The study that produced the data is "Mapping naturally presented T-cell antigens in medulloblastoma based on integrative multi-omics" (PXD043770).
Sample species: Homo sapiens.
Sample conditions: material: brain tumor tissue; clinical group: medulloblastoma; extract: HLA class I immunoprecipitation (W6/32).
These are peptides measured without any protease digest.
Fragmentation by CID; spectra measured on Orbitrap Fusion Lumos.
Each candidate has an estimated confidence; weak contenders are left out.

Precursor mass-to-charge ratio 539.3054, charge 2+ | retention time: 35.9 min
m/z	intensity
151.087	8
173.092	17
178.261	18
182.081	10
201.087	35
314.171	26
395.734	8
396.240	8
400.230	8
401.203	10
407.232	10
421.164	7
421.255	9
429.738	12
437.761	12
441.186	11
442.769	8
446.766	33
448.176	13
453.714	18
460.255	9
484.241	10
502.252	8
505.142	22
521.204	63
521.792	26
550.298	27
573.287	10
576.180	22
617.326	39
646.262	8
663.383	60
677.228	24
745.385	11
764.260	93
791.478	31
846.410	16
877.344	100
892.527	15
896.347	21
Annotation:
  663.38 y5
  446.77 y7²⁺
  791.48 y6
  550.30 y4
  892.53 y7
  437.76 y7-H2O²⁺
  407.23 b7²⁺
  421.26 y3
  396.24 y6²⁺
Top candidate: NATKLERVF - high
Calculated mass: 1076.5978 Da
Share of listed intensity explained: 23%
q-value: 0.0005
Taxon: Homo sapiens
Neutral mass: 1076.596 Da